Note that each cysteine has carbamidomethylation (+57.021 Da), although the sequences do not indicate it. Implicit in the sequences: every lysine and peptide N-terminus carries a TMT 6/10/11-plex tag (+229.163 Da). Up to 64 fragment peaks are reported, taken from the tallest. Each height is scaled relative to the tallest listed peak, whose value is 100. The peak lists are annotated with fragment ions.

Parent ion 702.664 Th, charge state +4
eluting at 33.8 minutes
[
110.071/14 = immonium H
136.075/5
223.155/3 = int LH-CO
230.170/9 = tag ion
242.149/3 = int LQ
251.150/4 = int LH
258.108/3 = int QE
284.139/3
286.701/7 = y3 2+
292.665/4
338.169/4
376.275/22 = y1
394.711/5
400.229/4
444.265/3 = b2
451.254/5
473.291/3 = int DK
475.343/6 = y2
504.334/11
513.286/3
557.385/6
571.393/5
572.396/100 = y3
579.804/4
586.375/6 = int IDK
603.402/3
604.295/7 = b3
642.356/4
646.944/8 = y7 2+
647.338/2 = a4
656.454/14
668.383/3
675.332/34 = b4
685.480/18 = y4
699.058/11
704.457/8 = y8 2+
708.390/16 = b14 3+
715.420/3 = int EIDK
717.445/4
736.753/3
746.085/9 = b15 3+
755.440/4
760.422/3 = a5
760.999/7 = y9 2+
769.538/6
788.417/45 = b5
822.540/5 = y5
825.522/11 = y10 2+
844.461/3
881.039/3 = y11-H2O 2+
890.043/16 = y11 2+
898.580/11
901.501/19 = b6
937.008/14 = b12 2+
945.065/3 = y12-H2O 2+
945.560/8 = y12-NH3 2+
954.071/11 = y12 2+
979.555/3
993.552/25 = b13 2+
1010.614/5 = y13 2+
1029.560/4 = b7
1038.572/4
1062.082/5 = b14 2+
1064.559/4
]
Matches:
1. DVCALLQEEIDKLHLPVK (prob. 0.99)
Molecular formula: C118[13C]12H218N27[15N]3O35S
Cleavages seen: 16 of 17
Precursor neutral mass: 2806.627 Da

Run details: Biological source: Thermochaetoides thermophila. Experimental condition: strain: CGMCC 3.17990; material: mycelium; medium: CCM medium; time: 3 days growth; temperature: 30, 50 and 55 °C mixed in one TMT set; fraction: 9. Protease: trypsin. These are HCD spectra acquired on Q Exactive Plus.